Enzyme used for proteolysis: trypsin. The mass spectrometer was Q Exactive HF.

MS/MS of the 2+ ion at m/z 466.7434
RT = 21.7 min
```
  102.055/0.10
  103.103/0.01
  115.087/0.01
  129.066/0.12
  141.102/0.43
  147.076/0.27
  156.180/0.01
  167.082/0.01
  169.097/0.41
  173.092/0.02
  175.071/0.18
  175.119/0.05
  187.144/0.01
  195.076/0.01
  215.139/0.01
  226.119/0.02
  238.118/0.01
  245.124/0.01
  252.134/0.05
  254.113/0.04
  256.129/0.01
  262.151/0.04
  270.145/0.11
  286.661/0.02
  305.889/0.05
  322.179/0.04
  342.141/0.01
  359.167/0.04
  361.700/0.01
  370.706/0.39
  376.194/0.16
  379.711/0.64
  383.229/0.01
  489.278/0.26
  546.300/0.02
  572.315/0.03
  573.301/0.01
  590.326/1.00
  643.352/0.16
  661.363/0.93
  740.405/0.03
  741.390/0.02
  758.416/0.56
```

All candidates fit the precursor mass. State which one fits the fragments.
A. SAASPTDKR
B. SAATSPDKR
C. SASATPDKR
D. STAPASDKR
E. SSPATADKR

The peptide is SSPATADKR (E). Per candidate, the matched b and y ions number 1 for A, 1 for B, 1 for C, 1 for D and 7 for E.

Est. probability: 0.99
Peak annotations:
  175.12 y1
  489.28 y4
  590.33 y5
  661.36 y6
  758.42 y7
  379.71 y7^2
  175.07 b2
  572.32 y5-H2O
  573.30 y5-NH3
  286.66 y5-H2O^2
  643.35 y6-H2O
  322.18 y6-H2O^2
  740.41 y7-H2O
  741.39 y7-NH3
  370.71 y7-H2O^2
  254.11 b3-H2O
  147.08 a2
  141.10 int(PA-CO)
  169.10 int(PA)
  173.09 int(AT)
  238.12 int(SPA-H2O)
  252.13 int(PAT-H2O)
  256.13 int(SPA)
  270.15 int(PAT)